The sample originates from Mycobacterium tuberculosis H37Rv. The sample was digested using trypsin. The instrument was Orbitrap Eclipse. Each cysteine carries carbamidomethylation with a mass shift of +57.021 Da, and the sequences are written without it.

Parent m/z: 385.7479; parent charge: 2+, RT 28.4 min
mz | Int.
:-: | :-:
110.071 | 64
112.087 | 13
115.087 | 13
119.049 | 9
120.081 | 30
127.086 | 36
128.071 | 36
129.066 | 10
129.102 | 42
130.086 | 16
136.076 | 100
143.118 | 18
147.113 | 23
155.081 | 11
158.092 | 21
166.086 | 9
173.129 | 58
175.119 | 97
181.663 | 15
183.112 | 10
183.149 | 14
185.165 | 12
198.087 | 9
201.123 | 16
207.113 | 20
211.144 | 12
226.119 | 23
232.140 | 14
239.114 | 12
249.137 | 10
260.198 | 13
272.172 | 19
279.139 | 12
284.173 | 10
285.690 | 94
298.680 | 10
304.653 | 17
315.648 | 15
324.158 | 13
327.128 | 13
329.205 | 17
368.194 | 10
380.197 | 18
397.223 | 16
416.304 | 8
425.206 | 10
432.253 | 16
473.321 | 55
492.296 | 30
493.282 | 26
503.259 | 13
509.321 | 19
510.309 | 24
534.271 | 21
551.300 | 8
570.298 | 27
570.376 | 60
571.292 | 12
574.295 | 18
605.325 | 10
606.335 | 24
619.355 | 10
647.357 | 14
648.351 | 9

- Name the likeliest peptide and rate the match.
  LSPGLKR, 95%

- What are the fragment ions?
  - 175.119: y1
- 416.304: y3
- 473.321: y4
- 570.376: y5
- 285.690: y5 2+
- 329.205: y6 2+
- 201.123: b2
- 158.092: y1-NH3
- 183.112: b2-H2O
- 173.129: a2
- 112.087: R-NH3 immonium

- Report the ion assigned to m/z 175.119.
  The peak at m/z 175.119 is y1: the last residue (R), charge 1+.